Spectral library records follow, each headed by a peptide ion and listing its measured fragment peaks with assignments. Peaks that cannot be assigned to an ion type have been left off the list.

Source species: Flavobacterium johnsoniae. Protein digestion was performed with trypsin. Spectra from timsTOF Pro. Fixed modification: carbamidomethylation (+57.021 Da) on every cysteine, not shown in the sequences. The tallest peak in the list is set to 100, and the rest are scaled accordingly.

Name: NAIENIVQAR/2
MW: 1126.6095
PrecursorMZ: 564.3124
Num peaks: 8
342.199 11 y6-17^2+
428.215 7 b4
473.284 12 y4
586.362 10 y5
638.305 9 b6-17
700.409 4 y6
829.451 100 y7
942.539 42 y8
Certainty: 99%

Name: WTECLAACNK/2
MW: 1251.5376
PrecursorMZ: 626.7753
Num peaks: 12
270.122 5 b2-18
288.134 6 b2
399.164 11 b3-18
421.187 11 y3
492.220 30 y4
563.258 100 y5
618.265 9 parent-17^2+
761.326 6 b6
819.353 10 y7-17
836.377 36 y7
965.424 81 y8
1066.475 10 y9
Certainty: 99%